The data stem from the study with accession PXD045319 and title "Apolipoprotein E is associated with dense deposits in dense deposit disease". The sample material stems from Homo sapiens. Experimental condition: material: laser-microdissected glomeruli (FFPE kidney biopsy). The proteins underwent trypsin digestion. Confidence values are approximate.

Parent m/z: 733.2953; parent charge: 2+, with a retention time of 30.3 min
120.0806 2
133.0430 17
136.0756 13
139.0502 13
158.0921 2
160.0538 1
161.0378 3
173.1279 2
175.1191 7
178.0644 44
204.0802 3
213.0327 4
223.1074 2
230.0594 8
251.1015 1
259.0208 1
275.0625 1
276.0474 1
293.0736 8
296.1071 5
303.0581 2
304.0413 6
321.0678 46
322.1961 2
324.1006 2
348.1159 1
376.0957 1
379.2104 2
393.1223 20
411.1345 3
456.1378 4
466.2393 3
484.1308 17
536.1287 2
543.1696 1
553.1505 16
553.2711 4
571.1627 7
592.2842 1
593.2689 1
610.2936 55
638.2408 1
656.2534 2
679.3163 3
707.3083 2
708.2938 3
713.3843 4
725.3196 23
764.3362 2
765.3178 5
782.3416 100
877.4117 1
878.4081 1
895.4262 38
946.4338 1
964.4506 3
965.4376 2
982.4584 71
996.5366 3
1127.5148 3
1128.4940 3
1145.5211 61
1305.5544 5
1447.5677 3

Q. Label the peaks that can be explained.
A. y1 (175.1191), y3 (379.2104), y4 (466.2393), y5 (553.2711), y6 (610.2936), y7 (725.3196), y8 (782.3416), y9 (895.4262), y10 (982.4584), y11 (1145.5211), y12 (1305.5544), b2 (321.0678), b3 (484.1308), b4 (571.1627), y1-NH3 (158.0921), y6-H2O (592.2842), y6-NH3 (593.2689), y7-H2O (707.3083), y7-NH3 (708.2938), y8-H2O (764.3362), y8-NH3 (765.3178), y9-H2O (877.4117), y10-H2O (964.4506), y10-NH3 (965.4376), y11-H2O (1127.5148), y11-NH3 (1128.4940), b2-H2O (303.0581), b4-H2O (553.1505), a1 (133.0430), a2 (293.0736), a3 (456.1378), a4 (543.1696), internal YS-CO (223.1074), internal YS (251.1015), internal C[Carbamidomethyl]Y-CO (296.1071), internal C[Carbamidomethyl]Y (324.1006), internal C[Carbamidomethyl]YS-H2O (393.1223), internal C[Carbamidomethyl]YS (411.1345), Imm-F (120.0806), Imm-Y (136.0756), y9-H2O 13C (878.4081)

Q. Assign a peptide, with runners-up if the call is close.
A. C[Carbamidomethyl]C[Carbamidomethyl]YSLGN[Deamidated]GSSGFR
Estimated confidence: 99%

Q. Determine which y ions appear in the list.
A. y1, y3, y4, y5, y6, y7, y8, y9, y10, y11 and y12.

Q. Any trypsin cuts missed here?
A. No, none.

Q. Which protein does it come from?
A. Keratin-associated protein 13-4 (KRTAP13-4, Q3LI77), residues 101 to 113.

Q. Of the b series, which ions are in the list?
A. b2, b3 and b4.